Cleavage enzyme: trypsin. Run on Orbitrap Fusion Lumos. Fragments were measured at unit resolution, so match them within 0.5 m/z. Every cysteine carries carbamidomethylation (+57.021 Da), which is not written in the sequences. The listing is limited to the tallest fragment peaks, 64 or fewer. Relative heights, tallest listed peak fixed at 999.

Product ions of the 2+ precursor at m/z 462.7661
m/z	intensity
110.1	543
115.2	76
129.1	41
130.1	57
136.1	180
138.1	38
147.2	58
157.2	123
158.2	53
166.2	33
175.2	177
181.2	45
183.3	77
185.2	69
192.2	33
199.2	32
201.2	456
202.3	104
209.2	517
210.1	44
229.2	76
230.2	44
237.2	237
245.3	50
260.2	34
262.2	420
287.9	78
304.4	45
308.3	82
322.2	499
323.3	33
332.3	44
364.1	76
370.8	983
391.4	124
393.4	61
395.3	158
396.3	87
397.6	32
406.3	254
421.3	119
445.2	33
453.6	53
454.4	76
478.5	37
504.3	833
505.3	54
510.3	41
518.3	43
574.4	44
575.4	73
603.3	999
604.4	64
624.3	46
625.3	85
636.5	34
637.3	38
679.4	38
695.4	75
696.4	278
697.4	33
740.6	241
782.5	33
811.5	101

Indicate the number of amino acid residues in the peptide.
Peptide length = 8 residues.

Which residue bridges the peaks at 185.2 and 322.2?
A gap of 137.0 fits histidine (H), residue mass 137.1.

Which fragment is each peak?
175.2 [y1]; 262.2 [y2]; 391.4 [y3]; 504.3 [y4]; 603.3 [y5]; 740.6 [y6]; 370.8 [y6^2+]; 811.5 [y7]; 406.3 [y7^2+]; 185.2 [b2]; 322.2 [b3]; 421.3 [b4]; 245.3 [y2-NH3]; 157.2 [a2]; 110.1 [H immonium]; 505.3 [y4 isotope]; 604.4 [y5 isotope]

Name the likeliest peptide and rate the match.
IAHVIESR, probability 99%

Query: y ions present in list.
y1, y2, y3, y4, y5, y6 and y7.